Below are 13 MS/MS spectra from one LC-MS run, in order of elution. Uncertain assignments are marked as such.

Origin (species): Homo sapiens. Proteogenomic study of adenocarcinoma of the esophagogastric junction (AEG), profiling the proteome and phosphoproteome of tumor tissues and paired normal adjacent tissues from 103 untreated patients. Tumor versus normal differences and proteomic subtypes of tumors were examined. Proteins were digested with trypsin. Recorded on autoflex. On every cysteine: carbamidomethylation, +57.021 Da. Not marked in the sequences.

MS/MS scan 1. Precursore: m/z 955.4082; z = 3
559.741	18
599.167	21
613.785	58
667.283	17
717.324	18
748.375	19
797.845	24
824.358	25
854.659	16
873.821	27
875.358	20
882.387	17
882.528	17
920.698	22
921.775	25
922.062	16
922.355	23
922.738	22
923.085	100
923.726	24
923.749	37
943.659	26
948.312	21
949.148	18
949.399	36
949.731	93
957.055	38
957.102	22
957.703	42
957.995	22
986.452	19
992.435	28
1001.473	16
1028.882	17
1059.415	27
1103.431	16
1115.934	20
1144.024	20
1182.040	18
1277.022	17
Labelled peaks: 748.375: y7; 992.435: y9 +ED; 613.785: y11++ +PH; 1115.934: b20++; 1277.022: b23++ +PQP; 1059.415: y18-H2O++; 922.738: prec-H3PO4+++; 949.399: prec-H2O+++; 949.731: prec-NH3+++
Top candidate: EEGAQTLEEDRAQT[+79.9663]PHEDGGPQPHR
Posterior probability: 30%
Also possible: EEGAQT[+79.9663]LEEDRAQTPHEDGGPQPHR [30%]
Measured neutral mass: 2863.203 Da

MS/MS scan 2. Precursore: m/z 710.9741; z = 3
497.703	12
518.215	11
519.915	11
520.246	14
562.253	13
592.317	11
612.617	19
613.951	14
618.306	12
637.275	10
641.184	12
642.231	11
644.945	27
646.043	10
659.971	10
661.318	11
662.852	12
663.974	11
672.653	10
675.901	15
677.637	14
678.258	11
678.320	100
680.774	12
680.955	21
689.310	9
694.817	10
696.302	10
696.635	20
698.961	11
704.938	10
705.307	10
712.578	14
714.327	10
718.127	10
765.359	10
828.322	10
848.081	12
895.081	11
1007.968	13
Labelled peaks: 644.945: y15+++; 678.320: prec-H3PO4+++; 705.307: prec-NH3+++
Top candidate: TPSKEEIEKECEDTS[+79.9663]LR
Posterior probability: 25%
Also possible: TPSKEEIEKECEDT[+79.9663]SLR [10%]; T[+79.9663]PSKEEIEKECEDTSLR [5%]
Measured neutral mass: 2129.900 Da

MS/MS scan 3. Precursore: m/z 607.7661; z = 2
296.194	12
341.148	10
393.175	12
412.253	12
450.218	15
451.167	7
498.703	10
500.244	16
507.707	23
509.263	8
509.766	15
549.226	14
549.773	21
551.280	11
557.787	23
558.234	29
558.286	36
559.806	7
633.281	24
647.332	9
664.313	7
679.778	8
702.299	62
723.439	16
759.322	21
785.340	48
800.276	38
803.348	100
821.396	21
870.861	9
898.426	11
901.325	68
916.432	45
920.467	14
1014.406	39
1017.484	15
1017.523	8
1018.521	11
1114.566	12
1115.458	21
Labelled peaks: 633.281: y5; 800.276: y6 +S[+79.9663]; 901.325: y7 +T; 451.167: y7++; 1014.406: y8 +L; 507.707: y8++; 1115.458: y9 +T; 558.234: y9++; 702.299: y6-H3PO4; 803.348: y7-H3PO4; 916.432: y8-H3PO4; 498.703: y8-H2O++; 1017.484: y9-H3PO4; 549.226: y9-H2O++; 296.194: b3-H2O
Top candidate: VTLTS[+79.9663]EEEAR
Posterior probability: 99%
Modifications: phosphorylation on S5
Calculated mass: 1213.5228 Da
Organism: Homo sapiens
Measured neutral mass: 1213.518 Da
Order not fixed by the main ion series: E6-R10

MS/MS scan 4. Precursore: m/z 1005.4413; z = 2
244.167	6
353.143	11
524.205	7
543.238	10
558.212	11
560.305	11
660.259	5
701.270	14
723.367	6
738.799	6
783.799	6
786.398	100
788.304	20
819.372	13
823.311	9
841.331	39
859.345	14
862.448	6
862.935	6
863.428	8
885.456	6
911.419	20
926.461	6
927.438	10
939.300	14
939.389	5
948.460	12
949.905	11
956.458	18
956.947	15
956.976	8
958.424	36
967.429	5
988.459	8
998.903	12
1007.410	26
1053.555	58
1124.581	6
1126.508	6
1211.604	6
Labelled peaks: 244.167: y2 +PK; 560.305: y6; 786.398: y8 +PE; 885.456: y9 +V; 1053.555: y11 +PA; 1124.581: y12 +A; 1211.604: y13 +S; 701.270: b8-H3PO4; 788.304: b9-H3PO4; 859.345: b10-H3PO4; 939.300: b10-H2O; 1126.508: b13-H3PO4; 956.458: prec-H3PO4++; 543.238: internal PEASAS
Top candidate: AETSEGS[+79.9663]GSAPAVPEASASPK
Posterior probability: 45%
Also possible: AETS[+79.9663]EGSGSAPAVPEASASPK [30%]; AET[+79.9663]SEGSGSAPAVPEASASPK [10%]
Organism: Homo sapiens
Measured neutral mass: 2008.868 Da

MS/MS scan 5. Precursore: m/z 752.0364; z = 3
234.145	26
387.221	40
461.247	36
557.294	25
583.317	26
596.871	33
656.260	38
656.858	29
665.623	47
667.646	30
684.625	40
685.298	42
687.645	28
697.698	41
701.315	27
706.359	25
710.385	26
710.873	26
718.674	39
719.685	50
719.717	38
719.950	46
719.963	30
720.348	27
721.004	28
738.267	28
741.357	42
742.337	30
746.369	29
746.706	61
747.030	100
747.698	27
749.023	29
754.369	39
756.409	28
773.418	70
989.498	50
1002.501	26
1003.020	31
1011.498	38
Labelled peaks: 234.145: y2 +SK; 773.418: y7; 557.294: y10++ +PKD; 754.369: y13++ +VKS[+79.9663]; 741.357: b12++; 746.369: prec-NH3+++; 746.706: prec-NH3+++ iso1
Top candidate: YNLQEVVKS[+79.9663]PKDPSQLNSK
Posterior probability: 60%
Measured neutral mass: 2253.087 Da

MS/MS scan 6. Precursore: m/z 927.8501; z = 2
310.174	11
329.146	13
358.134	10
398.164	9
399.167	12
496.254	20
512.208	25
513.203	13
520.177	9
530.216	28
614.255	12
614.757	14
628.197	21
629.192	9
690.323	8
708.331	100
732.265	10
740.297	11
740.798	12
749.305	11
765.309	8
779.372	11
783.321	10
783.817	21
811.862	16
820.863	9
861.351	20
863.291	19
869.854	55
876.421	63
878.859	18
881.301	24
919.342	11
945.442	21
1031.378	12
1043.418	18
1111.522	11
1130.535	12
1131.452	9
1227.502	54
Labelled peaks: 310.174: y2 +YK; 496.254: y3 +W; 708.331: y5 +PD; 779.372: y6 +A; 876.421: y7 +P; 1043.418: y8 +S[+79.9663]; 1227.502: y10 +PS; 614.255: y10++; 628.197: b6; 690.323: y5-H2O; 945.442: y8-H3PO4; 513.203: y8-H2O++; 749.305: y13-H3PO4++; 329.146: b4-H3PO4; 530.216: b6-H3PO4; 881.301: b9-H3PO4; 878.859: prec-H3PO4++; 919.342: prec-NH3++; 399.167: internal PDW; 520.177: internal PSS[+79.9663]PA; 614.757: y10++ iso1
Top candidate: ATSS[+79.9663]SNPSS[+79.9663]PAPDWYK
Posterior probability: 50%
Also possible: ATSSS[+79.9663]NPSS[+79.9663]PAPDWYK [35%]; ATS[+79.9663]SSNPSS[+79.9663]PAPDWYK [10%]
Organism: Homo sapiens
Measured neutral mass: 1853.686 Da

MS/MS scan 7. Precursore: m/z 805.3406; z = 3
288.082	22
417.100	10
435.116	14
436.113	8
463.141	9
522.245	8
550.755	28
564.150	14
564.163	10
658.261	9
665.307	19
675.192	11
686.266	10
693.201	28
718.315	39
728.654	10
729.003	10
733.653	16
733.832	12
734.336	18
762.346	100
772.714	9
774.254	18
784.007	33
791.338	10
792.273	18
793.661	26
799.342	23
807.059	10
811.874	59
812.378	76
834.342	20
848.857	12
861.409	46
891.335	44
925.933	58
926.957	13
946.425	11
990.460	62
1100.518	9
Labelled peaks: 718.315: y6; 946.425: y8 +LD; 522.245: y9++ +P; 1100.518: y10 +G; 550.755: y10++; 665.307: y12++ +TQ; 733.832: y13++ +H; 762.346: y14++ +G; 811.874: y15++ +V; 861.409: y16++ +V; 925.933: y17++ +E; 990.460: y18++ +E; 728.654: y20+++ +GM[+15.9949]; 288.082: b3 +DDG; 435.116: b4 +M[+15.9949]; 564.163: b5 +E; 693.201: b6 +E; 792.273: b7 +V; 891.335: b8 +V; 686.266: b13++; 791.338: b15++ +PL; 848.857: b16++ +D; 417.100: b4-H2O; 675.192: b6-H2O; 774.254: b7-H2O; 784.007: prec-CH4SO+++; 799.342: prec-H2O+++; 734.336: y13++ iso1; 812.378: y15++ iso1
Top candidate: DDGM[+15.9949]EEVVGHTQGPLDGSLY[+79.9663]AK
Posterior probability: 99%
Modifications: oxidation on M4 and phosphorylation on Y20
Calculated mass: 2413.0145 Da
Organism: Homo sapiens
Measured neutral mass: 2413.000 Da
Order not fixed by the main ion series: T11-Q12, G17-K22

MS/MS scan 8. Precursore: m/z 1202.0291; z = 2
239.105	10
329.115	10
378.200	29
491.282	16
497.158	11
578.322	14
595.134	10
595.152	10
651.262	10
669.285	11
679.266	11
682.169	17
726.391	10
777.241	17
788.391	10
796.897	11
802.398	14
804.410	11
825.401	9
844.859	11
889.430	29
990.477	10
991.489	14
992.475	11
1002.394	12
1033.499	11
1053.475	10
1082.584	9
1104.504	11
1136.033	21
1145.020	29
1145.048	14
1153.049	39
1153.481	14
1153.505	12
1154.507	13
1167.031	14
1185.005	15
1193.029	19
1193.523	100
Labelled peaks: 378.200: y4; 491.282: y5 +I; 578.322: y6 +S; 802.398: y8 +HS; 889.430: y9 +S; 990.477: y10 +T; 595.134: b5-NH3; 682.169: b6-NH3; 1153.049: prec-H3PO4++; 1193.029: prec-H2O++; 1193.523: prec-NH3++
Top candidate: QNS[+79.9663]SDSISSLNSITSHSSIGSSK
Posterior probability: 45%
Also possible: QNSS[+79.9663]DSISSLNSITSHSSIGSSK [35%]
Measured neutral mass: 2402.044 Da

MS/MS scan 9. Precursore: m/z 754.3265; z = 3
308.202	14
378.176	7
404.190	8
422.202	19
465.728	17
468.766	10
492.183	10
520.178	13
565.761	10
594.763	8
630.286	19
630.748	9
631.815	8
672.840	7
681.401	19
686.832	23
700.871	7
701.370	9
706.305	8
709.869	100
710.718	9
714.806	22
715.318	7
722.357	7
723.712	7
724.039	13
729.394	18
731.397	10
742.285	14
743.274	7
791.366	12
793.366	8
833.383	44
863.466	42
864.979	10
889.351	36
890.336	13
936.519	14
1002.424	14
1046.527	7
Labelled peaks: 742.285: y6; 889.351: y7 +F; 1002.424: y8 +I; 630.748: y10++ +EE; 714.806: y12++ +PA; 833.383: b8; 465.728: b9++ +P; 565.761: b11++ +AE; 630.286: b12++ +E; 686.832: b13++ +I; 791.366: y7-H3PO4; 706.305: y12-NH3++
Top candidate: GHPDLQGQPAEEIFES[+79.9663]VGDR
Posterior probability: 90%
Modifications: phosphorylation on S16
Calculated mass: 2259.9798 Da
Organism: Homo sapiens
Measured neutral mass: 2259.958 Da
Order not fixed by the main ion series: G1-Q8, E15-R20

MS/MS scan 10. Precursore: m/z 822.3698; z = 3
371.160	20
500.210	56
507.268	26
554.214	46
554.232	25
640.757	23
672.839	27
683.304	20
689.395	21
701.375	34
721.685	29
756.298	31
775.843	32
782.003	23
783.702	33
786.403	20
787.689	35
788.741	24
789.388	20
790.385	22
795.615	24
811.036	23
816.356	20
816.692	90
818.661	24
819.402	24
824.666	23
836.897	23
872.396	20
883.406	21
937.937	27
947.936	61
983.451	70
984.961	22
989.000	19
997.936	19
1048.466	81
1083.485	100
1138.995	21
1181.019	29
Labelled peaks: 689.395: y6; 883.406: y15++; 947.936: y16++ +E; 983.451: y17++ +A; 1083.485: y19++ +AE; 371.160: b4; 500.210: b5 +E; 1138.995: y20-NH3++; 554.214: b6-NH3; 816.356: prec-H2O+++; 816.692: prec-NH3+++
Top candidate: NGQAEAEEATEQTHIS[+79.9663]PNAIFK
Posterior probability: 85%
Modifications: phosphorylation on S16
Calculated mass: 2464.0908 Da
Organism: Homo sapiens
Measured neutral mass: 2464.088 Da
Order not fixed by the main ion series: N1-Q3, E8-S16, P17-K22

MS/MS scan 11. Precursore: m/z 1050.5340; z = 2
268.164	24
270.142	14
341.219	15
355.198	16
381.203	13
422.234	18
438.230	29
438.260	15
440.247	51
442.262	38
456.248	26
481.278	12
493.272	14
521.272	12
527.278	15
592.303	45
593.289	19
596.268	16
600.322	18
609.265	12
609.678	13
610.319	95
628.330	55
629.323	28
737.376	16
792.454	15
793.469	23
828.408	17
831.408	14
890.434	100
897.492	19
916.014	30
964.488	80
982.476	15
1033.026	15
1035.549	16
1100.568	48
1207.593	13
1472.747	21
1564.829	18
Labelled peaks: 442.262: y4; 609.265: y5 +S[+79.9663]; 890.434: y8 +PAL; 1100.568: y10 +PI; 1472.747: y14; 964.488: y19++; 270.142: b3 +TAP; 440.247: b5 +VA; 527.278: b6 +S; 628.330: b7 +T; 792.454: y8-H3PO4; 592.303: y11-H2O++; 422.234: b5-H2O; 610.319: b7-H2O; 982.476: b11-H2O; 268.164: internal APV; 355.198: internal PVAS
Top candidate: TAPVASTPSSTPIPALS[+79.9663]PPTK
Posterior probability: 90%
Modifications: phosphorylation on S17
Calculated mass: 2099.0552 Da
Organism: Homo sapiens
Measured neutral mass: 2099.053 Da
Order not fixed by the main ion series: T1-A2, V4-A5, P8-T11, P12-I13, P14-L16, P18-K21

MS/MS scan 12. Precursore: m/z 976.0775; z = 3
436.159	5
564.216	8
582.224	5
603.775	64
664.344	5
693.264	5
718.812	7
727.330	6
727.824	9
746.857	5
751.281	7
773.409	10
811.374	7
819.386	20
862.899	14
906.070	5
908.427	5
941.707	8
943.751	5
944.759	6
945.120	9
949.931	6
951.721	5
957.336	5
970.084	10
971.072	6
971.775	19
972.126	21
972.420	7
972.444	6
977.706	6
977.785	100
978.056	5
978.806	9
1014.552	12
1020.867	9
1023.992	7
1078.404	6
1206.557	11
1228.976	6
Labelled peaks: 773.409: y6; 1014.552: y8 +QI; 1020.867: b17++; 970.084: prec-H2O+++
Top candidate: HLESSDEDEKMDEES[+79.9663]AQIEEVLQR
Posterior probability: 35%
Also possible: HLES[+79.9663]SDEDEKMDEESAQIEEVLQR [10%]; HLESS[+79.9663]DEDEKMDEESAQIEEVLQR [10%]
Measured neutral mass: 2925.211 Da

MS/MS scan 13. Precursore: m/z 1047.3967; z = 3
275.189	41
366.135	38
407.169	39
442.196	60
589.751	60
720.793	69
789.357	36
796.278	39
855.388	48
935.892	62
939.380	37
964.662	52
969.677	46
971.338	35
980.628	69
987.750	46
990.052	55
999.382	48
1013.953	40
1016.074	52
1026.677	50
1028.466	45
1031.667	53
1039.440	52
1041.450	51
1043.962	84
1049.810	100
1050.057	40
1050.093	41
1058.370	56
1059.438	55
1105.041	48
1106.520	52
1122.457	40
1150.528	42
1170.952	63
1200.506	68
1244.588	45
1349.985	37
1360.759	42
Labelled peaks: 971.338: y15++; 1349.985: y23++; 442.196: b6; 855.388: b10
Top candidate: AGGGAQPSQTATGDPS[+79.9663]DEDEDS[+79.9663]DLEEFVR
Posterior probability: 50%
Measured neutral mass: 3139.168 Da